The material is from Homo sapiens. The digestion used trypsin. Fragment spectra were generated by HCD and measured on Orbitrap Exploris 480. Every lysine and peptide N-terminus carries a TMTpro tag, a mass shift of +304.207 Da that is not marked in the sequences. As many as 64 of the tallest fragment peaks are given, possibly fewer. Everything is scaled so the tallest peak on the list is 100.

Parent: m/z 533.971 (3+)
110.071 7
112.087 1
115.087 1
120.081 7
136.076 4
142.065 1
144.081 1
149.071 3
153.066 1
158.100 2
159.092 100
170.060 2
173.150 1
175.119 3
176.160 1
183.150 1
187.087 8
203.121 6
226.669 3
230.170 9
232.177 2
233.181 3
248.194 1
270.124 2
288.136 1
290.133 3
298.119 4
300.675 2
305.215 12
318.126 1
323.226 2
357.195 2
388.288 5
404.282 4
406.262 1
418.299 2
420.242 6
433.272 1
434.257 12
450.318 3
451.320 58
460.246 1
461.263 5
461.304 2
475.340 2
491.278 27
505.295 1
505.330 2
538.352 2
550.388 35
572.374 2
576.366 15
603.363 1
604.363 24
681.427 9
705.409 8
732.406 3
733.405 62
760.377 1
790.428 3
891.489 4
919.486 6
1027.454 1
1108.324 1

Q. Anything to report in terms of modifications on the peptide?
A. None to report.

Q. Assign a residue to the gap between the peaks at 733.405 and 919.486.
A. The interval measures 186.081 and matches tryptophan (W), residue mass 186.079.

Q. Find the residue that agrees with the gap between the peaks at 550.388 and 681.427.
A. Gap of 131.039 observed, consistent with residue mass 131.040 for methionine (M).

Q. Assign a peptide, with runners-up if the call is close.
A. {"EGIEWMVK": 0.99}

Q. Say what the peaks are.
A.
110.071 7 ?
112.087 1 ?
115.087 1 ?
120.081 7 ?
136.076 4 ?
142.065 1 ?
144.081 1 ?
149.071 3 ?
153.066 1 ?
158.100 2 ?
159.092 100 immonium W
170.060 2 ?
173.150 1 ?
175.119 3 ?
176.160 1 ?
183.150 1 ?
187.087 8 ?
203.121 6 ?
226.669 3 ?
230.170 9 ?
232.177 2 ?
233.181 3 ?
248.194 1 ?
270.124 2 ?
288.136 1 ?
290.133 3 WM-CO internal
298.119 4 ?
300.675 2 ?
305.215 12 tag ion
318.126 1 WM internal
323.226 2 ?
357.195 2 ?
388.288 5 ?
404.282 4 ?
406.262 1 a1
418.299 2 ?
420.242 6 ?
433.272 1 ?
434.257 12 b1
450.318 3 ?
451.320 58 y1
460.246 1 ?
461.263 5 ?
461.304 2 ?
475.340 2 ?
491.278 27 b2
505.295 1 ?
505.330 2 ?
538.352 2 ?
550.388 35 y2
572.374 2 ?
576.366 15 a3
603.363 1 ?
604.363 24 b3
681.427 9 y3
705.409 8 a4
732.406 3 ?
733.405 62 b4
760.377 1 ?
790.428 3 ?
891.489 4 a5
919.486 6 b5
1027.454 1 ?
1108.324 1 ?